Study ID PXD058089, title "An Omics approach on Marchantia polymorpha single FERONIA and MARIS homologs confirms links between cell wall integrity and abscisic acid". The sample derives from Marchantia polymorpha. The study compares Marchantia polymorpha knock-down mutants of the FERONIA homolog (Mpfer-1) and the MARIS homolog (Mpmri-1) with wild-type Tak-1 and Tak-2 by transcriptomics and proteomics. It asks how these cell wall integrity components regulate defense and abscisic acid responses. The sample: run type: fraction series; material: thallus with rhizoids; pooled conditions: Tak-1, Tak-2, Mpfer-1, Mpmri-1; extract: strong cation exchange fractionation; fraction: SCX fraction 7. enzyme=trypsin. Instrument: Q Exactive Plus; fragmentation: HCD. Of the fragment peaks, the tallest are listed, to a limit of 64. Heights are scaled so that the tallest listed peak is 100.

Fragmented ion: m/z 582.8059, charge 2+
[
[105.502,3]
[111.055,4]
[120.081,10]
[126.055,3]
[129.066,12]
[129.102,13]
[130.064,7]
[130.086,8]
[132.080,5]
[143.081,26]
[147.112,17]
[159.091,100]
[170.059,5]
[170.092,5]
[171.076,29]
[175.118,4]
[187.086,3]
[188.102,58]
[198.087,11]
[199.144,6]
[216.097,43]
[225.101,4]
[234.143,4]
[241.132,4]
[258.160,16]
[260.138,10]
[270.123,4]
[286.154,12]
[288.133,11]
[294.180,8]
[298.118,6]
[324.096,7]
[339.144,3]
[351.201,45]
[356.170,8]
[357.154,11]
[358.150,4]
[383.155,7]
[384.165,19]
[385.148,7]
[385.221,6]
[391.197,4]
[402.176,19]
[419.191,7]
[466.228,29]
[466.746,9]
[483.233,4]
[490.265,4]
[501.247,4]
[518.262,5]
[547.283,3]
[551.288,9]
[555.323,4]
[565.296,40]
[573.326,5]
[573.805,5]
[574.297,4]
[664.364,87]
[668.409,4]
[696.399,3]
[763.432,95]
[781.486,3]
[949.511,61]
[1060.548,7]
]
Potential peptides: {"NTWVVVDGFK": "99%"}
Mods: none | Elemental formula: C55H81N13O15 | Share of listed intensity explained: 77% | Cleavages seen: 8 of 9 | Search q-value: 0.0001 | Measured neutral mass: 1163.597 Da
Interpreted peaks: 159.091 -> immonium W; 763.432 -> y7; 664.364 -> y6; 949.511 -> y8; 188.102 -> a2; 351.201 -> y3; 216.097 -> b2; 565.296 -> y5; 466.228 -> y4; 384.165 -> b3-H2O; 402.176 -> b3; 147.112 -> y1; 258.160 -> int(WV-CO); 129.102 -> y1-H2O; 286.154 -> int(WV); 288.133 -> int(TW); 198.087 -> b2-H2O; 120.081 -> immonium F; 260.138 -> int(TW-CO); 466.746 -> y8-NH3++; 130.086 -> y1-NH3; 294.180 -> y2; 419.191 -> int(VDGF); 385.148 -> b3-NH3; 199.144 -> int(VV); 385.221 -> int(WVV); 483.233 -> b4-H2O; 501.247 -> b4; 270.123 -> int(TW-H2O); 547.283 -> y5-H2O